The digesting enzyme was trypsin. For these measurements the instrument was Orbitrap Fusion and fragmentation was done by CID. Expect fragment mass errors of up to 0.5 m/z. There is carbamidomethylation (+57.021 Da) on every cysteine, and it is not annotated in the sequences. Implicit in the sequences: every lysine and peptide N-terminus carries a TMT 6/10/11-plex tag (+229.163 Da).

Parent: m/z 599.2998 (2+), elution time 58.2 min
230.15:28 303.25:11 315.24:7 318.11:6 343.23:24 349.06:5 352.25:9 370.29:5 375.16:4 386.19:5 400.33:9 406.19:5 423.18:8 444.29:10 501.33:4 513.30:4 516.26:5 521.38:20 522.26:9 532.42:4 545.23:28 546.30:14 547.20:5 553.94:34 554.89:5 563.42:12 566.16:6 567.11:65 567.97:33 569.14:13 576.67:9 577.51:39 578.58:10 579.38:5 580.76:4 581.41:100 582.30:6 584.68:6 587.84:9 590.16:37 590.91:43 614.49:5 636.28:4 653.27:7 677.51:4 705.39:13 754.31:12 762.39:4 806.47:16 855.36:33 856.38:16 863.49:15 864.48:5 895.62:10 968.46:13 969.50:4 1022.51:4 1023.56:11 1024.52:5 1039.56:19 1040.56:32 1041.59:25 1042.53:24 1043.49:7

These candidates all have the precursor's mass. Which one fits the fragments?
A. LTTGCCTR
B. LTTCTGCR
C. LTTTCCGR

It's B: LTTCTGCR. The counts of b and y ions that match are 8 for A, 10 for B and 8 for C.

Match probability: 0.99
Annotated peaks: 653.27 (y5), 754.31 (y6), 855.36 (y7), 343.23 (b1), 444.29 (b2), 545.23 (b3), 705.39 (b4), 806.47 (b5), 863.49 (b6), 1023.56 (b7), 375.16 (y3-NH3), 636.28 (y5-NH3), 315.24 (a1), 590.16 (precursor-H2O(2+)), 856.38 (y7 iso1), 864.48 (b6 iso1), 1024.52 (b7 iso1)